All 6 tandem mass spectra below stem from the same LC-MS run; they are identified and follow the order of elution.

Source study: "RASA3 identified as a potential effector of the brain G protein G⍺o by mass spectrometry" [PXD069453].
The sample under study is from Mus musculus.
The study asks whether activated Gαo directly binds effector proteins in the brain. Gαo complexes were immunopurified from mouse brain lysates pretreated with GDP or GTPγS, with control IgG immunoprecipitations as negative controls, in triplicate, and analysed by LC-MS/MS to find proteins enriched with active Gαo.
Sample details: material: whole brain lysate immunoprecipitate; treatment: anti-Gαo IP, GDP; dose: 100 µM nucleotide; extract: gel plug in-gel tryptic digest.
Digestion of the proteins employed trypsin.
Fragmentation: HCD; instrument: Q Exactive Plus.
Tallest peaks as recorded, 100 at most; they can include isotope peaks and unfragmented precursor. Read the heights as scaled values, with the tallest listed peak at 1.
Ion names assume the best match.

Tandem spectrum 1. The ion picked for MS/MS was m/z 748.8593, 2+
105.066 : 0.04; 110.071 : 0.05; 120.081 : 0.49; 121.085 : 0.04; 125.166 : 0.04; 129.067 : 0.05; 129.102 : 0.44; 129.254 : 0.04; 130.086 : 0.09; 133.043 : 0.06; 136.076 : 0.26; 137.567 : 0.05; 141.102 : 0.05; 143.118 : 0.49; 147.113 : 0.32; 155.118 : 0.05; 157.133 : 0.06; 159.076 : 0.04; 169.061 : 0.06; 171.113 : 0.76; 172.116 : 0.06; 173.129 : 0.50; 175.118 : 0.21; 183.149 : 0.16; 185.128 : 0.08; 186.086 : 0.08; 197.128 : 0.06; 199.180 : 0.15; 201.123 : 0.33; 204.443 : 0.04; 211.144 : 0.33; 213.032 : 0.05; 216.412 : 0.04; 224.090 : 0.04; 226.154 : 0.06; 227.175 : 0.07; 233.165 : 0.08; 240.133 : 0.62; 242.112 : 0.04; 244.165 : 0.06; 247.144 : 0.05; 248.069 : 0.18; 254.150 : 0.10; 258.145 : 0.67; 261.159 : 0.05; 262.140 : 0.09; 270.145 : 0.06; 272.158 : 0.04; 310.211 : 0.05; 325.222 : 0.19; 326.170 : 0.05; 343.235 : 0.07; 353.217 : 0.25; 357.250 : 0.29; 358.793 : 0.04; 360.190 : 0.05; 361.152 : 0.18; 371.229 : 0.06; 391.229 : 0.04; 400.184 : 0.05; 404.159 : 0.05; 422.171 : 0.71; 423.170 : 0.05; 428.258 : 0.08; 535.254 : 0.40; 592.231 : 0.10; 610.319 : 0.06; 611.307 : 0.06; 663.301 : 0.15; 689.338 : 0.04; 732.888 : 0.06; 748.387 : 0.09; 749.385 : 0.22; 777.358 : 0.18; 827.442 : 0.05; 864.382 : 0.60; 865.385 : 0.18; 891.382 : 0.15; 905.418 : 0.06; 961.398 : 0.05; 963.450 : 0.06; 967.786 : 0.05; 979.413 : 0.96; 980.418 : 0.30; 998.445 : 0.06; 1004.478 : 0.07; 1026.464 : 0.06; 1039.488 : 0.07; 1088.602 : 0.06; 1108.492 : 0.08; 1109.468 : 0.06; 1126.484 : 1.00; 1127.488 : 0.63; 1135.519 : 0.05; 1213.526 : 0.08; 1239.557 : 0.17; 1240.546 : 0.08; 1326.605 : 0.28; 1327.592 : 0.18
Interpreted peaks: immonium F = 120.08 | immonium F 13C = 121.09 | y1-H2O = 129.10 | y1-NH3 = 130.09 | immonium C(cam) = 133.04 | a2 = 143.12 | y1 = 147.11 | internal AS = 159.08 | b2 = 171.11 | b2 13C = 172.12 | internal SL-CO = 173.13 | internal SL = 201.12 | internal LF-CO = 233.17 | b3-H2O = 240.13 | internal ASL-H2O = 254.15 | b3 = 258.15 | internal LF = 261.16 | y2 = 262.14 | internal ASL = 272.16 | a4 = 343.24 | b4-H2O = 353.22 | b4 = 371.23 | y3-H2O = 404.16 | y3 = 422.17 | y3 13C = 423.17 | y4 = 535.25 | y6 = 777.36 | y7 = 864.38 | y7 13C = 865.39 | y8-H2O = 961.40 | y8 = 979.41 | y8 13C = 980.42 | y9 = 1126.48 | y9 13C = 1127.49 | y10 = 1239.56 | y11 = 1326.61
Peptide call: VASLFDSNQIC(+57.02)DK
Est. probability: 0.99
Modified residues: carbamidomethylation on C11
Formula: C63H101N17O23S
Share of listed intensity explained: 67%
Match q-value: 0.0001
From protein: EPM2A-interacting protein 1 (Epm2aip1, Q8VEH5)
Measured neutral mass: 1495.704 Da

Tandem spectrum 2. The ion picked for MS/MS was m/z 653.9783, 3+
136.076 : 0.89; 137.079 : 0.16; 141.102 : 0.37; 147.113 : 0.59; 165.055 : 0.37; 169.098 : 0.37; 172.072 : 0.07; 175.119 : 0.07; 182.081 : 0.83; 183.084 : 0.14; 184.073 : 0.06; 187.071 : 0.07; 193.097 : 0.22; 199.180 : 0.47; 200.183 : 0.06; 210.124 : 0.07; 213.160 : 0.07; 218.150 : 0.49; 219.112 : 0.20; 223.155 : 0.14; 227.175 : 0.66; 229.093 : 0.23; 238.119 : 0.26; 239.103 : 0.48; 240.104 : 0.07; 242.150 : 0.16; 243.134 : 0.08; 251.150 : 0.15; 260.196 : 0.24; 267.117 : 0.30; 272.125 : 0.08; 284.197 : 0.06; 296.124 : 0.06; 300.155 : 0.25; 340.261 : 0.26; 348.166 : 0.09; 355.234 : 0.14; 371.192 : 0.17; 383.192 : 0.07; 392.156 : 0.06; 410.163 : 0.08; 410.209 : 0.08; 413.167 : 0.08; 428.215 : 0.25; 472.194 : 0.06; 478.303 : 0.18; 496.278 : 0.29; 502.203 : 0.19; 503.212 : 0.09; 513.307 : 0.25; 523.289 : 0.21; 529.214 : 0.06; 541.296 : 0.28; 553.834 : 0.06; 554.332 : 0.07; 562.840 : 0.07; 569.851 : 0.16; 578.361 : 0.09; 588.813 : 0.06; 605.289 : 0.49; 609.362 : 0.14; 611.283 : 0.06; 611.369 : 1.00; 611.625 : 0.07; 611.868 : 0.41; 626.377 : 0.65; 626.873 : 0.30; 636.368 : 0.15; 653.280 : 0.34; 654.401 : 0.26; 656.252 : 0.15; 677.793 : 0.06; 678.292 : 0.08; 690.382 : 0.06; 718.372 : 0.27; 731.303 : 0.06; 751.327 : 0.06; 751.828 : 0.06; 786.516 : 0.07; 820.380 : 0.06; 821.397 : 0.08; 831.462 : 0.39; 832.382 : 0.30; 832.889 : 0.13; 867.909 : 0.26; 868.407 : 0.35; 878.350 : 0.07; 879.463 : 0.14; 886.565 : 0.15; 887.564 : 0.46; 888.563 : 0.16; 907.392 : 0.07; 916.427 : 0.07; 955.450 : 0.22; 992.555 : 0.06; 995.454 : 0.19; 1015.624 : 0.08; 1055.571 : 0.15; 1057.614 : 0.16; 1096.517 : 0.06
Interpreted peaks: y1 = 147.11 | y2 = 218.15 | y4 = 478.30 | y10^2 = 588.81 | y6 = 690.38 | y15^2 = 867.91 | y15^2 13C = 868.41 | y16^2 = 916.43
Peptide call: GAPAEDQDC(+57.02)GRLPDFIAK
Est. probability: 0.90
Modified residues: carbamidomethylation on C9
Formula: C83H130N24O29S
Share of listed intensity explained: 10%
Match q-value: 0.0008
From protein: Sortilin (Sort1, Q6PHU5)
Measured neutral mass: 1958.913 Da

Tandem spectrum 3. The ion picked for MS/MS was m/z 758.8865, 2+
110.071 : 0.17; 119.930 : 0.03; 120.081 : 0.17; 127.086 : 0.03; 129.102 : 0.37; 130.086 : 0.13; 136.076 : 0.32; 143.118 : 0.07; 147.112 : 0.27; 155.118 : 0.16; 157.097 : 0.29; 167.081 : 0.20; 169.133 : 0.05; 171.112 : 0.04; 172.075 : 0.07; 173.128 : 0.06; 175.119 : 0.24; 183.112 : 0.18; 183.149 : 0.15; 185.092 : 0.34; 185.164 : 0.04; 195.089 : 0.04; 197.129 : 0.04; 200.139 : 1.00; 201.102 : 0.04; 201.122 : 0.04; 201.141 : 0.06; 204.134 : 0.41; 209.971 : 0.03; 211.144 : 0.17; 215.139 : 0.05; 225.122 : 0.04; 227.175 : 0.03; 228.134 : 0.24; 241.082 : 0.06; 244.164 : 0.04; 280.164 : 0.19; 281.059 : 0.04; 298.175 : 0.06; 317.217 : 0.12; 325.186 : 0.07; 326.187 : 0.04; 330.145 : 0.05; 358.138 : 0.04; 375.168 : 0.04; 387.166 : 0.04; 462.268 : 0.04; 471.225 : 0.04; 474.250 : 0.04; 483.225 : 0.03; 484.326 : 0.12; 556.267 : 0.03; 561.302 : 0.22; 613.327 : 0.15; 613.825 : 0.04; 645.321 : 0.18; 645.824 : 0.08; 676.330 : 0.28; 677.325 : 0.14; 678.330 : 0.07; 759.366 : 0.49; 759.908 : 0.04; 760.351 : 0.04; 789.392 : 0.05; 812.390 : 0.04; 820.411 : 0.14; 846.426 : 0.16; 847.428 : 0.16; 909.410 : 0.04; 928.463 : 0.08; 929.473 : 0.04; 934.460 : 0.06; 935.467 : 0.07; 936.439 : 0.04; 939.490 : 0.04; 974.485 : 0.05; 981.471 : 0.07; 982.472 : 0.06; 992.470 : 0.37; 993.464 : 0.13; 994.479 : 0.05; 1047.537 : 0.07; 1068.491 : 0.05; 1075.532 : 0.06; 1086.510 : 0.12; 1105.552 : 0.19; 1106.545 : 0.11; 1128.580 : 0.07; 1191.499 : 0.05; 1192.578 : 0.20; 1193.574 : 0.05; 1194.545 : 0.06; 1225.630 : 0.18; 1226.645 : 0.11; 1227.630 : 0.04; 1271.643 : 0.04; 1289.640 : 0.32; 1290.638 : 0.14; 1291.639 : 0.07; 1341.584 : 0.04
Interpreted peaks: y1-H2O = 129.10 | y1-NH3 = 130.09 | y1 = 147.11 | a2 = 200.14 | a2 13C = 201.14 | y2 = 204.13 | b2 = 228.13 | internal LPS-H2O = 280.16 | internal LPS = 298.18 | y3 = 317.22 | b3 = 325.19 | y12-CH4SO^2 = 613.33 | y12-CH4SO^2 13C = 613.83 | y12^2 = 645.32 | y12^2 13C = 645.82 | y9 = 992.47 | y10 = 1105.55 | y11-CH4SO = 1128.58 | y11 = 1192.58 | y11 13C = 1193.57 | y12 = 1289.64 | y12 13C = 1290.64 | y12 13C2 = 1291.64
Peptide call: NLPSLGDNEM(+15.99)LIGK
Est. probability: 0.99
Modified residues: oxidation on M10
Formula: C64H109N17O23S
Share of listed intensity explained: 40%
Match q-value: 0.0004
From protein: Solute carrier family 7 member 14 (Slc7a14, Q8BXR1)
Measured neutral mass: 1515.758 Da

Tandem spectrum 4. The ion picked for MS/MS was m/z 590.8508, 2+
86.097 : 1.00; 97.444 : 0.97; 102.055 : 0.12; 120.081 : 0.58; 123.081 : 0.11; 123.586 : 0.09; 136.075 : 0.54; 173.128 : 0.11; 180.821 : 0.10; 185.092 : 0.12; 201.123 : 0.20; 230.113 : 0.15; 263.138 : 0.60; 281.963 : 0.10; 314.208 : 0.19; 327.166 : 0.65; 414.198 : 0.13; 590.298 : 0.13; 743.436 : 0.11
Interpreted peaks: immonium L/I = 86.10 | a2 = 173.13 | internal SP = 185.09 | b2 = 201.12 | y2 = 230.11 | b3 = 314.21 | y3 = 327.17 | y4 = 414.20
Peptide call: SLLLVLQSPPN
Est. probability: 0.99
Modified residues: none
Formula: C54H93N13O16
Share of listed intensity explained: 42%
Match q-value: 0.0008
From protein: Alpha-mannosidase 2C1 (Man2c1, Q91W89)
Measured neutral mass: 1179.687 Da

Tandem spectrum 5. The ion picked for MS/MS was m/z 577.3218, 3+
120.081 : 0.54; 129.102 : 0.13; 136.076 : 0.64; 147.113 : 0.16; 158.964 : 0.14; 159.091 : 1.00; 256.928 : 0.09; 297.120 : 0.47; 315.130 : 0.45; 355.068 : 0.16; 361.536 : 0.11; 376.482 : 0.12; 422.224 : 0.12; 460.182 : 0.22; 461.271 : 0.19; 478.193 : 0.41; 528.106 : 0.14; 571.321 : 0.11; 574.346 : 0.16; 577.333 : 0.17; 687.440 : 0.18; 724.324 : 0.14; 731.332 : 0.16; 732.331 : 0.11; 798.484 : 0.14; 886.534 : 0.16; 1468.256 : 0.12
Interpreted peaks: y1-H2O = 129.10 | y1 = 147.11 | y5 = 461.27 | parent-H2O^3 = 571.32 | y7 = 687.44 | b6 = 731.33 | b6 13C = 732.33 | y9 = 886.53
Peptide call: C(+57.02)ISQLELAQLIGTGVK
Est. probability: 0.90
Modified residues: carbamidomethylation on C1
Formula: C75H132N20O24S
Share of listed intensity explained: 19%
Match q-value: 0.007
Measured neutral mass: 1728.944 Da

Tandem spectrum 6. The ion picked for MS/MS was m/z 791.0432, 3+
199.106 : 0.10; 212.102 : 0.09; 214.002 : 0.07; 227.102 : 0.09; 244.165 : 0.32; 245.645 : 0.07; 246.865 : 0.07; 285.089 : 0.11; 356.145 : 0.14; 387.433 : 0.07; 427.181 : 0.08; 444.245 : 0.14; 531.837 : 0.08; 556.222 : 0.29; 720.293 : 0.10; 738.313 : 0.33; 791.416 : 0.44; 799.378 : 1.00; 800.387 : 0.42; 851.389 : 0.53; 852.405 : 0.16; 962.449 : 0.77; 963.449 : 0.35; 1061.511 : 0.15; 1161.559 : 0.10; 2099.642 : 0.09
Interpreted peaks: internal PE-CO = 199.11 | internal PN = 212.10 | internal PE = 227.10 | y2 = 244.17 | internal PEE = 356.15 | internal PEEA = 427.18 | y4 = 444.25 | internal PEEAE = 556.22 | b6-H2O = 720.29 | b6 = 738.31 | y7 = 799.38 | y7 13C = 800.39 | b7 = 851.39 | y8 = 962.45 | y8 13C = 963.45 | y9 = 1061.51 | b11-H2O = 1161.56
Peptide call: DPNTYFIVGTAMVYPEEAEPK
Est. probability: 0.90
Modified residues: none
Formula: C108H159N23O35S
Share of listed intensity explained: 81%
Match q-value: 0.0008
From protein: DNA damage-binding protein 1 (Ddb1, Q3U1J4)
Measured neutral mass: 2370.108 Da